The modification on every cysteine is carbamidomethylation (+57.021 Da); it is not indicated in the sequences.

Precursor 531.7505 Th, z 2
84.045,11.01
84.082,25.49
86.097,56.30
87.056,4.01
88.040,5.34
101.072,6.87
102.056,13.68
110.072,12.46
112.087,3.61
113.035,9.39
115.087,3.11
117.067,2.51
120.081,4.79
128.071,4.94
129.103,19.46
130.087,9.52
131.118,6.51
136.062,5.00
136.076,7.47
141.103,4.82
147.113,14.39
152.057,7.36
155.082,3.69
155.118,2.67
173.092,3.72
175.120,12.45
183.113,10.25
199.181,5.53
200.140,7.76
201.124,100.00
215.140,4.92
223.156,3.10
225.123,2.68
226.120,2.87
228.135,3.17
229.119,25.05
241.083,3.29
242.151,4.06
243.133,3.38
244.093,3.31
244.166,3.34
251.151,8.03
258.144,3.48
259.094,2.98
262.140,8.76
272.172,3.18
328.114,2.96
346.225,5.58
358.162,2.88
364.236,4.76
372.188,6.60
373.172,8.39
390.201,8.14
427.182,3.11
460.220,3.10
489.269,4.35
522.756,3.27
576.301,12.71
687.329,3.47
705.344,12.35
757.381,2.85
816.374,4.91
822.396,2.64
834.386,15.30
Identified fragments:
- 147.113: y1 +K
- 262.140: y2 +D
- 390.201: y3 +Q
- 489.269: y4 +V
- 576.301: y5 +S
- 705.344: y6 +E
- 834.386: y7 +E
- 229.119: b2 +DL
- 358.162: b3 +E
- 129.103: y1-H2O
- 130.087: y1-NH3
- 372.188: y3-H2O
- 373.172: y3-NH3
- 687.329: y6-H2O
- 816.374: y7-H2O
- 88.040: a1
- 201.124: a2
- 200.140: int VQ-CO
- 215.140: int LE-CO
- 225.123: int LE-H2O
- 228.135: int VQ
- 241.083: int EE-H2O
- 243.133: int LE
- 244.093: int QD
- 259.094: int EE
- 84.045: E-H2O immonium
- 84.082: K-NH3 immonium
- 86.097: L/I immonium
- 101.072: Q immonium
- 102.056: E immonium
Proposed peptides:
1. DLEESVQDK - 0.99
Modifications: none; Matched intensity: 70%; Bonds covered: 7 of 8; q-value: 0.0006; Precursor neutral mass: 1061.486 Da; Stretches of unproven order: D1-L2

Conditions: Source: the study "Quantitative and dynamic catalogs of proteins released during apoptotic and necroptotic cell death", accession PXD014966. Species sampled: Homo sapiens. Sample conditions: time: 3 h; method: label-free. Enzyme used for proteolysis: trypsin. Method used for fragmentation: HCD.